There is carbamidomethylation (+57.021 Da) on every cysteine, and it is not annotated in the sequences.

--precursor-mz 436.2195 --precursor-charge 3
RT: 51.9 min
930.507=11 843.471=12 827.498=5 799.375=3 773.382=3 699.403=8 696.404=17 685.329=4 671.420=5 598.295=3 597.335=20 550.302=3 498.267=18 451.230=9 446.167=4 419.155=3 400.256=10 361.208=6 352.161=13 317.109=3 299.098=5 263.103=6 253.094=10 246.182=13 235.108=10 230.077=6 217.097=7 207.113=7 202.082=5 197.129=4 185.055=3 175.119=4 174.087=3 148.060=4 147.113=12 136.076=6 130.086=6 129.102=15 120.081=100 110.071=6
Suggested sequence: FDNSFVVHDVK
Estimated probability: 99%
Alternatives: nothing close
Modified residues: none; Calculated mass: 1305.6354 Da; Matched intensity: 79%; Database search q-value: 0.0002; Neutral mass: 1305.637 Da; Cleavage: one end was not made by the enzyme
Ions assigned:
147.11,y1
246.18,y2
361.21,y3
498.27,y4
597.34,y5
696.40,y6
843.47,y7
930.51,y8
263.10,b2
129.10,y1-18
130.09,y1-17
446.17,b4-18
235.11,a2
174.09,int. NS-28
202.08,int. NS
230.08,int. DN
253.09,int. HD
299.10,int. DNS-18
317.11,int. DNS
352.16,int. VHD
451.23,int. VVHD
110.07,H immonium
120.08,F immonium

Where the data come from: The proteins had been digested by trypsin. MS/MS acquired on Orbitrap Exploris 480.